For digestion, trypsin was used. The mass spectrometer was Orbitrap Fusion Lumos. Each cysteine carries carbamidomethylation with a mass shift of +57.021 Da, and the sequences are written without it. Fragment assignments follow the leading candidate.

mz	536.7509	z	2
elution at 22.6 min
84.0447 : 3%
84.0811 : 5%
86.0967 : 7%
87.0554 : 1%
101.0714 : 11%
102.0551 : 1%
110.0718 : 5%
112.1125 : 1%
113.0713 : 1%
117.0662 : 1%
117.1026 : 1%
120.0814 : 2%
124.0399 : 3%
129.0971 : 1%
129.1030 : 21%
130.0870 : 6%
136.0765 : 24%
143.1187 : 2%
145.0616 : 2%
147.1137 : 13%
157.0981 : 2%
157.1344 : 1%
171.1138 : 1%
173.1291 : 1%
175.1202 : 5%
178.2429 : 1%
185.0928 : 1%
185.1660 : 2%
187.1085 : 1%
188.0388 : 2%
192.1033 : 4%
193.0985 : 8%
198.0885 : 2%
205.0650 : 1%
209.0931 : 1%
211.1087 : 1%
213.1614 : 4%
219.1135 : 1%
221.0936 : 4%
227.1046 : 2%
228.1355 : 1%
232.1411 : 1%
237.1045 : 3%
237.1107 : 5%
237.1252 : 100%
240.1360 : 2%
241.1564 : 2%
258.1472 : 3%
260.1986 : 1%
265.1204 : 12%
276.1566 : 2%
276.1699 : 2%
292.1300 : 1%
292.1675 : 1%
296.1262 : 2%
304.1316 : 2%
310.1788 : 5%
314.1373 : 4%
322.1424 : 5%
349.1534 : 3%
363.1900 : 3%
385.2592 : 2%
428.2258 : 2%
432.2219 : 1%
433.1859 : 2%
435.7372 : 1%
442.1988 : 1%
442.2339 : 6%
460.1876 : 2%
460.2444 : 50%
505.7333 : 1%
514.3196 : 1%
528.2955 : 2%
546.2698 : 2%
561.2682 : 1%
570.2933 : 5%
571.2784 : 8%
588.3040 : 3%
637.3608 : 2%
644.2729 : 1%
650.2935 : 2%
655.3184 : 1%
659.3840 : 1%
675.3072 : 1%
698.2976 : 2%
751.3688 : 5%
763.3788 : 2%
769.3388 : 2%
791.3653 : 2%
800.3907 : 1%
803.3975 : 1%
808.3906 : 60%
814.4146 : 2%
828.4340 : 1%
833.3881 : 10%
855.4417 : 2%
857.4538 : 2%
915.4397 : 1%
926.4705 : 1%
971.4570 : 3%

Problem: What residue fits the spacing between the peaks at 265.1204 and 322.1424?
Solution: The gap amounts to 57.0220; the matching residue is glycine (G) at residue mass 57.0215.

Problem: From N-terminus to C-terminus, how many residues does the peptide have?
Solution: A total of 9 residues.

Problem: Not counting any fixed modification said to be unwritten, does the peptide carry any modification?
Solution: No, nothing to report.

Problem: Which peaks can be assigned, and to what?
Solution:
| m/z | ion |
|---|---|
| 84.04 | imm(E-H2O) |
| 84.08 | imm(K-NH3) |
| 101.07 | imm(Q) |
| 102.06 | imm(E) |
| 129.10 | y1-H2O |
| 130.09 | y1-NH3 |
| 136.08 | imm(Y) |
| 147.11 | y1 |
| 157.10 | internal PS-CO |
| 185.09 | internal PS |
| 193.10 | internal YG-CO |
| 221.09 | internal YG |
| 237.13 | a2 |
| 258.15 | y2-H2O |
| 265.12 | b2 |
| 276.16 | y2 |
| 292.13 | internal YQ |
| 296.13 | internal PSE-H2O |
| 304.13 | b3-H2O |
| 314.14 | internal PSE |
| 322.14 | b3 |
| 349.15 | internal GYQ |
| 363.19 | y3 |
| 442.20 | internal QPSE |
| 442.23 | y4-H2O |
| 460.24 | y4 |
| 570.29 | y5-H2O |
| 571.28 | y5-NH3 |
| 588.30 | y5 |
| 751.37 | y6 |
| 791.37 | y7-NH3 |
| 808.39 | y7 |
| 971.46 | y8 |

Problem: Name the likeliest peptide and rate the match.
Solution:
* TYGYQPSEK [secure]

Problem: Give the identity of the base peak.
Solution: m/z 237.1252 represents a2, namely the first 2 residues (TY), charge 1+, minus CO.

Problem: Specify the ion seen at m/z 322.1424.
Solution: Assignment for m/z 322.1424: b3, i.e. the first 3 residues (TYG), charge 1+.

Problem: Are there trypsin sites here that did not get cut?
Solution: Missed cleavages: none.

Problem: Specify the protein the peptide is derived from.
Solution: Formate acetyltransferase (pflB, A0A2G8I7X0), residues 121 to 129 (not unique: other genes encoding it, 2).